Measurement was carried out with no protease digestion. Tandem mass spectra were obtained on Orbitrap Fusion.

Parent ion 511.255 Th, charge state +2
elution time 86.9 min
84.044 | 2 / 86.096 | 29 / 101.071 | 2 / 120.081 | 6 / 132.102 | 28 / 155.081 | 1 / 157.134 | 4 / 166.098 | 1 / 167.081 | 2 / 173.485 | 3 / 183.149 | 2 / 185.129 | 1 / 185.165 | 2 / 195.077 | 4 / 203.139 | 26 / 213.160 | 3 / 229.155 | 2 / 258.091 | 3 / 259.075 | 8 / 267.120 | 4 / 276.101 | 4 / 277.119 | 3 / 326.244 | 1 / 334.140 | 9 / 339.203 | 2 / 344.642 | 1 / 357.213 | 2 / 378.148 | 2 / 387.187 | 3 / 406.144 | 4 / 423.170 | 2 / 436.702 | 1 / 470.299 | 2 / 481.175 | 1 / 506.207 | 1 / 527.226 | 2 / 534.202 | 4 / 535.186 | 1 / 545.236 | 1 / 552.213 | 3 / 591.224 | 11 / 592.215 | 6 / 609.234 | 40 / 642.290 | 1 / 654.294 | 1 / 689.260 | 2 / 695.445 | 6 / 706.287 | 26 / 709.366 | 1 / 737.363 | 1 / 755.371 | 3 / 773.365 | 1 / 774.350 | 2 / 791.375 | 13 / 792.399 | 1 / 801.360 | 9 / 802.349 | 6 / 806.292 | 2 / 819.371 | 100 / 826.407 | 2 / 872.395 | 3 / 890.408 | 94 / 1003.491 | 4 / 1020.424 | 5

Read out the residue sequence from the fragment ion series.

Precursor m/z 511.255, charge 2+, neutral mass 1020.495 Da.

y series, C-terminal end first, starting from the mass of water plus a proton (19.018):
y1 132.102: +113.084 = L/I
y2 203.139: +71.037 = A
y(n) 470.299: +267.160 = unidentified residues
The whole peptide (MH+) lies 551.20 above the last y ion, matching unidentified residues

b series from the N-terminal end, starting value H+ (1.007):
b2 276.101: +275.094 = a gap, perhaps M(+15.99) + Q
b3 423.170: +147.069 = F
b4 552.213: +129.043 = E
b5 609.234: +57.021 = G
b6 706.287: +97.053 = P
b7 819.371: +113.084 = L/I
b8 890.408: +71.037 = A
From the final b ion to the full peptide (MH+, water subtracted): 113.08 = L/I

So far the sequence reads <275.094>FEGPLAL, with masses in place of the unread parts. Read L as L or I.

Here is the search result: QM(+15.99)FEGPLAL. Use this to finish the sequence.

275.094: QM(+15.99), 275.094 by calculation
Peptide mass: 1020.495 Da (calculated).

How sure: 0.99
Annotation: b7 (819.37); b8 (890.41); b5 (609.23); L/I immonium (86.10); y1 (132.10); b6 (706.29); y2 (203.14); a7 (791.38); b5-H2O (591.22); FEG internal (334.14); b7-H2O (801.36); b2-NH3 (259.08); b7-NH3 (802.35); F immonium (120.08); b4-H2O (534.20); b2 (276.10); b3-NH3 (406.14); b8-H2O (872.40); b7-CH4SO (755.37); b4 (552.21); b2-H2O (258.09); FE internal (277.12); b8-CH4SO (826.41); y5 (470.30); b3 (423.17); a1 (101.07); b6-NH3 (689.26); E-H2O immonium (84.04); GPLA internal (339.20); GP internal (155.08); b5-CH4SO (545.24); b6-CH4SO (642.29); b4-NH3 (535.19); M(+15.99)FEG internal (481.18); y2-H2O (185.13)